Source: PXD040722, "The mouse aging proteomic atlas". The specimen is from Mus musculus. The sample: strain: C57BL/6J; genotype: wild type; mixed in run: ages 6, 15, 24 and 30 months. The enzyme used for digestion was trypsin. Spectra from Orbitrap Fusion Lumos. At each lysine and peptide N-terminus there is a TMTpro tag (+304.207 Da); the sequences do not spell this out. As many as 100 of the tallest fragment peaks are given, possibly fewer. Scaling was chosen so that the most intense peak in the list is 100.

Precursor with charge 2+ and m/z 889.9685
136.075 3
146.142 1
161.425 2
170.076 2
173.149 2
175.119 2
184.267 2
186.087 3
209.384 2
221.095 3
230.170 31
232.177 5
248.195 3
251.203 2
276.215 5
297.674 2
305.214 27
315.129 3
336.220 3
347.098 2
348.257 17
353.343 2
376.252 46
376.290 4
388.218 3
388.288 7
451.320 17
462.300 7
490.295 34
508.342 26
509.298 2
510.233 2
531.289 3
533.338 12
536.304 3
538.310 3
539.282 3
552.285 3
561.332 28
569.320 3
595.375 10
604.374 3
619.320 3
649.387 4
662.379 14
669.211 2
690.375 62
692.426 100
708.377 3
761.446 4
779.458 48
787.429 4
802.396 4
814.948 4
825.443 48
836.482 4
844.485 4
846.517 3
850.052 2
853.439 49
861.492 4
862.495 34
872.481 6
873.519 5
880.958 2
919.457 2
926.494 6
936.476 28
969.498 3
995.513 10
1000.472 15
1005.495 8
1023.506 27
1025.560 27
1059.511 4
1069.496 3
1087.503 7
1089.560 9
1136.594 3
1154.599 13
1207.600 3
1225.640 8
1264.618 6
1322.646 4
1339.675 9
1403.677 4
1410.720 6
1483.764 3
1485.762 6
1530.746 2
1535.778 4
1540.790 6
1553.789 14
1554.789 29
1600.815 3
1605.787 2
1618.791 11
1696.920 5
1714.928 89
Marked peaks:
y4+	692.426
b4+	690.375
b5+	853.439
a5+	825.443
y5+	779.458
b1+	376.252
b2+	490.295
y6-CH4SO+	862.495
b3+	561.332
b6-CH4SO+	936.476
b7-CH4SO+	1023.506
tag ion	305.214
y7-CH4SO+	1025.560
y2+	508.342
y1+	451.320
a1+	348.257
b6+	1000.472
a4+	662.379
y8-CH4SO+	1154.599
a3+	533.338
y3+	595.375
y7+	1089.560
y10-CH4SO+	1339.675
y9-CH4SO+	1225.640
b7+	1087.503
a2+	462.300
y6+	926.494
b10-CH4SO+	1264.618
y10+	1403.677
a7+	1059.511
y5-H2O+	761.446
internal-NAE	315.129
b9-CH4SO+	1207.600
internal-NA	186.087
Y immonium	136.075
b7-H2O+	1069.496
prec-H2O++	880.958
ID: ANAEYM[Oxidation]SPSGK
Conf.: very strong, 99%
Matched intensity: 67%
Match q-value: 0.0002
Taxon: Mus musculus